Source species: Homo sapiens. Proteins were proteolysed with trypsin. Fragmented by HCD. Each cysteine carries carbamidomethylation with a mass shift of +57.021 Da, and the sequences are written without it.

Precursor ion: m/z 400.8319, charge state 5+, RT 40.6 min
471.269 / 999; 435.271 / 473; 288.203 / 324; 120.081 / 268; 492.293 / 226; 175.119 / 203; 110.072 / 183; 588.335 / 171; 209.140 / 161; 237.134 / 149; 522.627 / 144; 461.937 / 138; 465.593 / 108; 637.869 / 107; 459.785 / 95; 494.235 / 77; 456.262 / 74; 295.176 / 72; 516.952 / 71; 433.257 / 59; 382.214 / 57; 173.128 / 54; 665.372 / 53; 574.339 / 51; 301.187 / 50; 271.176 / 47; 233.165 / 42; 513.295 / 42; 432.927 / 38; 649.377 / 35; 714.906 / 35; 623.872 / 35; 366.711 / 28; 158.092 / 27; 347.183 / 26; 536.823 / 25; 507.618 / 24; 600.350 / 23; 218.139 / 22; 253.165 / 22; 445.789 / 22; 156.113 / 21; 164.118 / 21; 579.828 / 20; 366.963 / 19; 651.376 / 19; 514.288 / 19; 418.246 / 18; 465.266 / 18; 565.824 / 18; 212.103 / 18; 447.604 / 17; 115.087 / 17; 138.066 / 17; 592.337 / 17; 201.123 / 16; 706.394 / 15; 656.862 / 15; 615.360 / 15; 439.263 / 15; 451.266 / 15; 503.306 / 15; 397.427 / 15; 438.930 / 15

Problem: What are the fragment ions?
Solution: 175.119 is y(1) | 288.203 is y(2) | 435.271 is y(3) | 218.139 is y(3)++ | 492.293 is y(4) | 295.176 is y(5)++ | 514.288 is y(9)++ | 237.134 is b(2) | 494.235 is b(4) | 382.214 is b(6)++ | 649.377 is b(11)++ | 433.257 is b(11)+++ | 706.394 is b(12)++ | 471.269 is b(12)+++ | 522.627 is b(14)+++ | 158.092 is y(1)-NH3 | 271.176 is y(2)-NH3 | 418.246 is y(3)-NH3 | 347.183 is b(3)-H2O | 592.337 is b(10)-NH3++ | 209.140 is a(2) | 397.427 is precursor-NH3^5 | 212.103 is internal-PN | 110.072 is Imm-H | 120.081 is Imm-F

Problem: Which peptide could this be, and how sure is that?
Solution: HVQELRPIARPNPGFLR
ID confidence: secure, 99%

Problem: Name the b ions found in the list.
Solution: b2, b4, b6, b11, b12 and b14.